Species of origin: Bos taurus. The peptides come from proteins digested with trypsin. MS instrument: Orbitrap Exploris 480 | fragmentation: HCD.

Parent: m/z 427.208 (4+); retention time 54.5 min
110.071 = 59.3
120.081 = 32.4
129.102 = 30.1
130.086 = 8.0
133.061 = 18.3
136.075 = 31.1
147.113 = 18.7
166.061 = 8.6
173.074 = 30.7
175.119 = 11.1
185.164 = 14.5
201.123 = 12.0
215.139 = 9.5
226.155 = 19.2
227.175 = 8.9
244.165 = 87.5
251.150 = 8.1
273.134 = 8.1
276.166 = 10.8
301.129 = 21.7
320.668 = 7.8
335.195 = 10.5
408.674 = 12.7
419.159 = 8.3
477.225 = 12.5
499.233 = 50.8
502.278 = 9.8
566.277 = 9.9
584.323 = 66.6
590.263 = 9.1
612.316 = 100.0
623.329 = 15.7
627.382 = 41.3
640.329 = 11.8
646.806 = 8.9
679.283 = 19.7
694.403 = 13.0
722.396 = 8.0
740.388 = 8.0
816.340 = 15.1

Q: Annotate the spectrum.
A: 110.071 (H immonium), 136.075 (Y immonium), 679.283 (y5), 816.340 (y6), 408.674 (y6++), 477.225 (y11+++), 175.119 (y1), 276.166 (y2), 590.263 (y9++), 646.806 (y10++)

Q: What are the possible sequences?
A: IYHLSYLHNC[Carbamidomethyl]ETR, probability 0.99

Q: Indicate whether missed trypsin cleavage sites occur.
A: No.

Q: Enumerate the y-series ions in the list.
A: y1, y2, y5, y6, y9, y10 and y11.

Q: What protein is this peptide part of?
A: Rod cGMP-specific 3',5'-cyclic phosphodiesterase subunit beta (PDE6B, P23439), residues 222 to 234.

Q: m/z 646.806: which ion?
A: m/z 646.806 is y10++: the last 10 residues (LSYLHNCETR), charge 2+.